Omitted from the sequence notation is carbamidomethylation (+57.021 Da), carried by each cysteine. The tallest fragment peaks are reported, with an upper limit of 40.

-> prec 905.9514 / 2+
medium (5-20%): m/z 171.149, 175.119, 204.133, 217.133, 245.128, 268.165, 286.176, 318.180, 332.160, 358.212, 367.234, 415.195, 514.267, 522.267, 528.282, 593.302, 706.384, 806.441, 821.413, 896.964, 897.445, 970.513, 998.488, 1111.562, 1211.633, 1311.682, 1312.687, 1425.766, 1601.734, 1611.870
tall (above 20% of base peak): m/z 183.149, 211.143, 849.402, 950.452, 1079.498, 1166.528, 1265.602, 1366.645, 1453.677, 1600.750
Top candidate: LPFSTVSEEDLAAFER - probable
Modifications: none | Formula: C81H123N19O28 | Matched intensity: 67% | Backbone bonds with an ion: 13 of 15 | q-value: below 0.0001 | Organism: Cricetulus griseus
What each peak is: 175.119 y1, 183.149 a2, 211.143 b2, 217.133 internal PF-CO, 245.128 internal PF, 332.160 internal PFS, 358.212 b3, 522.267 y4, 528.282 b5-H2O, 593.302 y5, 706.384 y6, 821.413 y7, 849.402 y15++, 950.452 y8, 1079.498 y9, 1166.528 y10, 1265.602 y11, 1366.645 y12, 1453.677 y13, 1600.750 y14

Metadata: The sample derives from Cricetulus griseus. Sample conditions: strain: CHO-K1 (monoclonal antibody producing); material: cells; medium: SFM-II; treatment: temperature shift to 31 °C. enzyme=trypsin. MS/MS on Orbitrap Eclipse, fragmentation by HCD.